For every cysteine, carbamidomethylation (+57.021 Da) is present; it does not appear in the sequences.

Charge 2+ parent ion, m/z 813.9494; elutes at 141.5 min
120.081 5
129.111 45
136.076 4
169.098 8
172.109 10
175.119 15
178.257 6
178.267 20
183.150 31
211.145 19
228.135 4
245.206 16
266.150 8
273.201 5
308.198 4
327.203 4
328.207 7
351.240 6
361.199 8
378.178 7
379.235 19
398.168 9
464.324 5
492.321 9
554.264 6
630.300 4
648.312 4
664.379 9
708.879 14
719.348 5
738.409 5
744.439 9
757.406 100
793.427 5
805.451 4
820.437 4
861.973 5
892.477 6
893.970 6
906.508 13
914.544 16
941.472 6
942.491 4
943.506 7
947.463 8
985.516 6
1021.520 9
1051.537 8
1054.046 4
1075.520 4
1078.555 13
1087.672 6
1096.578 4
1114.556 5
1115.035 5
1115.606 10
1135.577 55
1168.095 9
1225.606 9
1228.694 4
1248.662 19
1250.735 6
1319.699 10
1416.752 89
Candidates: {"LPPAIGGDLEGVYVAR": "very strong, 99%"}
PTMs: none | Formula: C74H119N19O22 | Monoisotopic mass: 1625.8777 Da | Matched intensity: 58% | Bond coverage: 10 of 15 | Protein match: Probable ferredoxin reductase protein (RHE_CH01347, Q2KAI5) | Location: 115-130 | Measured neutral mass: 1625.884 Da | Stretches of unproven order: G7-D8, G11-A15
What each peak is: immonium Y 136.076, internal PA 169.098, y1 175.119, a2 183.150, b2 211.145, internal IGG 228.135, internal PPA 266.150, b3 308.198, a4 351.240, b4 379.235, a5 464.324, b5 492.321, y6 664.379, y14++ 708.879, y15++ 757.406, y7 793.427, y8 906.508, y10 1078.555, y11 1135.577, y12 1248.662, y13 1319.699, y14 1416.752

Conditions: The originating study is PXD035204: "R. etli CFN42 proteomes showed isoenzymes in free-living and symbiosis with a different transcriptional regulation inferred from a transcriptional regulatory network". Material from Rhizobium etli CFN 42 was analysed. Proteins were subjected to digestion with trypsin. Run on LTQ, fragmented with HCD.